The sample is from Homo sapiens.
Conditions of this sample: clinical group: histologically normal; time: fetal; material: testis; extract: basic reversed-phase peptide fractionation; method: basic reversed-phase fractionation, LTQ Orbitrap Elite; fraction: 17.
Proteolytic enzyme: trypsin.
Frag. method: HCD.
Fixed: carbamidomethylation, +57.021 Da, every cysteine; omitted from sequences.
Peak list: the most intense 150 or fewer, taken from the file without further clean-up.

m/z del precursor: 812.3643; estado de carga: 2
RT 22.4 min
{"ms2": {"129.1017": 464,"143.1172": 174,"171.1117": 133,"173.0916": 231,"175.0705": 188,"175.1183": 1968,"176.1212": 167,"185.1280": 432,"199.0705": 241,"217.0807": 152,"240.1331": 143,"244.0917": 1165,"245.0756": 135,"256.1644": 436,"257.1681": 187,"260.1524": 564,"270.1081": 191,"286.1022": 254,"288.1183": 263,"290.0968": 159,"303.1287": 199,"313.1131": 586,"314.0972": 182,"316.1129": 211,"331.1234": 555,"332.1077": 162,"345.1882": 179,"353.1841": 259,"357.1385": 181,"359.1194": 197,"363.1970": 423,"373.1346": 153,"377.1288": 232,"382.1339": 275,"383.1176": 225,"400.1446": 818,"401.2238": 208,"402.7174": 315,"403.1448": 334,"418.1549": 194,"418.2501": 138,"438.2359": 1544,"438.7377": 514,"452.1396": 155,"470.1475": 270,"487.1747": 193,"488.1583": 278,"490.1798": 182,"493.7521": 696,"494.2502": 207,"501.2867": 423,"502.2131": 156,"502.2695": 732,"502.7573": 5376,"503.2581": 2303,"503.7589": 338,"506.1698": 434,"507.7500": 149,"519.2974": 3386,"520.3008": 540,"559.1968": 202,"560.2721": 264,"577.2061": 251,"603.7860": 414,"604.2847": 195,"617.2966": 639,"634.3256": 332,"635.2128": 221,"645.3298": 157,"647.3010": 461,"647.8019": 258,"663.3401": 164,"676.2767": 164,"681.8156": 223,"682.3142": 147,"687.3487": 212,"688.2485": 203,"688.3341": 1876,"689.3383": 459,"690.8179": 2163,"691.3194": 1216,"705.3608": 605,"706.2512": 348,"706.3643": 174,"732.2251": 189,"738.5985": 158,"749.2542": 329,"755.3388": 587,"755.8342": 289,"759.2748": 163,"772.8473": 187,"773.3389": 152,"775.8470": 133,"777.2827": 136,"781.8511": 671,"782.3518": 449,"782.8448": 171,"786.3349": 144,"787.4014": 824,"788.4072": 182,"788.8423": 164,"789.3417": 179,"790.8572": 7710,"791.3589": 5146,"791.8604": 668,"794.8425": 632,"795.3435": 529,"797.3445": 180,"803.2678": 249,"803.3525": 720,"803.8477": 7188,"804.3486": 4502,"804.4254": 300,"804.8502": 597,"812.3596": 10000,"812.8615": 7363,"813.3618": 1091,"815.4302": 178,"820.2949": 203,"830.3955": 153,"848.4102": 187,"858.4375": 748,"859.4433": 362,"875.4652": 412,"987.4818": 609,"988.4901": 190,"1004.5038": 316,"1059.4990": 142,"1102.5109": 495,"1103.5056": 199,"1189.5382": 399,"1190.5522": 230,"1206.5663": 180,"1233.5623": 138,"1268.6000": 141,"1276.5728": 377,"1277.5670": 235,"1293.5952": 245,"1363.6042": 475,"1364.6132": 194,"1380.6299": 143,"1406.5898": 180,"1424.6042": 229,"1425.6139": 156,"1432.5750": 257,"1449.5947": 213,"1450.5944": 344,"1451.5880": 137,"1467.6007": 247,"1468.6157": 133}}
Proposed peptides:
* [Carbamyl]-AESSSDEAVADTSRR (0.99)
Theoretical neutral mass: 1622.7132 Da | Error: +0.5 ppm | Intensity explained: 73% | Precursor neutral mass: 1622.714 Da | Order not shown by the fragments: S13-R14
Identified fragments:
prec++ 812.3596
prec++ 13C 812.8615
prec-NH3++ 803.8477
y9++ 502.7573
prec-NH3++ 13C 804.3486
y4 519.2974
y9++ 13C 503.2581
y13++ 690.8179
y1 175.1183
y6-NH3 688.3341
y8++ 438.2359
y13++ 13C 691.3194
b2 244.0917
prec++ 13C2 813.3618
y7-NH3 787.4014
b4-H2O 400.1446
y8-NH3 858.4375
y4-NH3 502.2695
prec-H2O++ 803.3525
y9-H2O++ 493.7521
y5-NH3 617.2966
y9-NH3 987.4818
y6 705.3608
prec-NH3++ 13C2 804.8502
y14++ 755.3388
b3-H2O 313.1131
b3 331.1234
y4 13C 520.3008
y8++ 13C 438.7377
y10-NH3 1102.5109
y13-NH3 1363.6042
y12++ 647.3010
y6-NH3 13C 689.3383
y4-H2O 501.2867
y11++ 603.7860
y8 875.4652
y11-NH3 1189.5382
y12-NH3 1276.5728
y8-NH3 13C 859.4433
b14 13C 1450.5944
y9++ 13C2 503.7589
internal SDEA 403.1448
y5 634.3256
b7 749.2542
y9 1004.5038
y7++ 402.7174
y7 804.4254
y14++ 13C 755.8342
y10++ 560.2721
internal ADT 288.1183
y12++ 13C 647.8019
b14-NH3 1432.5750
y12 1293.5952
internal ES-H2O 199.0705
y12-NH3 13C 1277.5670
internal SSSD 377.1288
y13-H2O++ 681.8156
b14 1449.5947
y6-H2O 687.3487
internal DEA 316.1129
y3-NH3 401.2238
y9-H2O++ 13C 494.2502
b8 820.2949
a3 303.1287
y10-NH3 13C 1103.5056
y11++ 13C 604.2847
y13-NH3 13C 1364.6132
b4 418.1549
b5-H2O 487.1747
internal ADT-H2O 270.1081
y9-NH3 13C 988.4901
internal SS 175.0705
y7-NH3 13C 788.4072
internal SDE-H2O 314.0972
y11 1206.5663
internal TSR 345.1882
internal AV-CO 143.1172
y6 13C 706.3643
y1 13C 176.1212
internal SDE 332.1077
internal SSD 290.0968
internal ES 217.0807
y13-H2O++ 13C 682.3142
y13 1380.6299
y3 418.2501
b14 13C2 1451.5880
internal DE 245.0756
internal AV 171.1117